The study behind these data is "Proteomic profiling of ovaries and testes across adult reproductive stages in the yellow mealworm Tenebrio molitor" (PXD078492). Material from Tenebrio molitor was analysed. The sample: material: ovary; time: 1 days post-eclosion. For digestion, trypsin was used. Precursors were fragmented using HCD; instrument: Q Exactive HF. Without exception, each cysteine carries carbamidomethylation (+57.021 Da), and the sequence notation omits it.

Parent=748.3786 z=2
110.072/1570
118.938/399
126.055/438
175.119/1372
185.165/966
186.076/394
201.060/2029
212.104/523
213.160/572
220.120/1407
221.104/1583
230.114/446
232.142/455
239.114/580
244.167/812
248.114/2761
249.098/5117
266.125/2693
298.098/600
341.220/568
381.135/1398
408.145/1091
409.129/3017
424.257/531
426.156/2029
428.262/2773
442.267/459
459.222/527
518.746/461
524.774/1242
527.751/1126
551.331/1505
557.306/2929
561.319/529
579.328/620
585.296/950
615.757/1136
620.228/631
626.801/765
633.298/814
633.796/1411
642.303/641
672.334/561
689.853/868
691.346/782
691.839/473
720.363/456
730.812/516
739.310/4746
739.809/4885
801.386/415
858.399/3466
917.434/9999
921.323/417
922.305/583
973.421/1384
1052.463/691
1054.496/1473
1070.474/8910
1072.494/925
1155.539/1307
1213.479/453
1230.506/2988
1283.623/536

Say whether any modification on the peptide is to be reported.
No, nothing to report.

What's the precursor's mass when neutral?
A neutral mass of 1494.743 Da follows from (m/z − 1.00728) × 2.

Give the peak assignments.
imm. H 110.07
y1 175.12
a2 185.17
b2 213.16
b3 341.22
b4-H2O 424.26
b4 442.27
y8++ 459.22
y9-H2O++ 518.75
y9++ 527.75
a5 551.33
b5-H2O 561.32
b5 579.33
y11-H2O++ 633.30
y11-NH3++ 633.80
y11++ 642.30
y6 691.35
y12++ 691.84
y8 917.43
y9 1054.50
y10 1155.54

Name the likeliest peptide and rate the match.
LVQTHPESAEQTR, 99%
Probable second peptide in the scan: QHCPDGEDEPVGR [z=2] - y2 232.14, b2 266.13, b3 426.16, y4 428.26, y5 557.31, y6 672.33, y8 858.40, y9 973.42, y10 1070.47, y11 1230.51